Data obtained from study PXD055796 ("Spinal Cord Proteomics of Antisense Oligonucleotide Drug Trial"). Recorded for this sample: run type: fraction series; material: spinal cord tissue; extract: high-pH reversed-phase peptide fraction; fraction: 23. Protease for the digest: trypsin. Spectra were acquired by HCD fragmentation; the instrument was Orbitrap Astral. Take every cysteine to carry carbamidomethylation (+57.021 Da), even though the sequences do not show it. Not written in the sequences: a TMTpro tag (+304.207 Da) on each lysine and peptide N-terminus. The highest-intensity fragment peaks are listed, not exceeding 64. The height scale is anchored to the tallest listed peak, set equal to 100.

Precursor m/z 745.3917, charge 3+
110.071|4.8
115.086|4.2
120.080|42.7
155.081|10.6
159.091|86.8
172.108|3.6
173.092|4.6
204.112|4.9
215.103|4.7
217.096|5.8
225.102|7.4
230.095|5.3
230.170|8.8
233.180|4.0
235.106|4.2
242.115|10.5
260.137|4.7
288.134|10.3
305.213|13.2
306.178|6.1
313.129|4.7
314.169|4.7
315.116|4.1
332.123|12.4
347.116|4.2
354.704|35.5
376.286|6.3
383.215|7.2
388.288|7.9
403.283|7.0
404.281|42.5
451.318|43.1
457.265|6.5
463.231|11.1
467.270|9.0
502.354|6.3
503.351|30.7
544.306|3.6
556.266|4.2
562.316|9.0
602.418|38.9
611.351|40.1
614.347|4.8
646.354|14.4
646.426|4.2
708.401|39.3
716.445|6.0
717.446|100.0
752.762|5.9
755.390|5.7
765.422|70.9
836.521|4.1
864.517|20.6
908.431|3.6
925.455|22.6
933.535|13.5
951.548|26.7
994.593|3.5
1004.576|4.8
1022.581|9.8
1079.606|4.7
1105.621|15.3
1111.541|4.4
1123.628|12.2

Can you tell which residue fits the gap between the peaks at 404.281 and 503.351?
The separation is 99.070, consistent with valine (V) at residue mass 99.068.

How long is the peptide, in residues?
A total of 14 residues.

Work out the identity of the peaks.
| m/z | ion |
|---|---|
| 717.45 | b4 |
| 159.09 | imm(W) |
| 765.42 | y4 |
| 451.32 | y1 |
| 120.08 | imm(F) |
| 404.28 | b1 |
| 611.35 | y2 |
| 708.40 | y3 |
| 602.42 | b3 |
| 354.70 | y3++ |
| 503.35 | b2 |
| 951.55 | b6 |
| 925.46 | y5 |
| 864.52 | b5 |
| 1105.62 | b8-H2O |
| 933.54 | b6-H2O |
| 305.21 | cleaved tag |
| 1123.63 | b8 |
| 463.23 | y5++ |
| 155.08 | internal GP |
| 288.13 | internal TW |
| 1022.58 | b7 |
| 383.22 | y4++ |
| 376.29 | a1 |
| 306.18 | y2++ |
| 217.10 | internal FS-H2O |
| 1004.58 | b7-H2O |
| 260.14 | internal TW-CO |
| 314.17 | internal VVD |
| 215.10 | internal VD |
| 173.09 | internal AT |
| 1111.54 | y6 |
| 556.27 | y6++ |
| 235.11 | internal FS |
| 347.12 | internal WC |
| 836.52 | a5 |
| 908.43 | y5-NH3 |
| 994.59 | a7 |

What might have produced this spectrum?
VVVDFSATWCGPCK (confidence 99%)

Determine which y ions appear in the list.
y1, y2, y3, y4, y5 and y6.

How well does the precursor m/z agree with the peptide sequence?
Against the calculated m/z of 745.3913, the error is +0.5 ppm.

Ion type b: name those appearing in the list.
b1, b2, b3, b4, b5, b6, b7 and b8.

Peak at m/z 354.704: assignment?
m/z 354.704 is labelled y3++, which refers to the last 3 residues (PCK), charge 2+.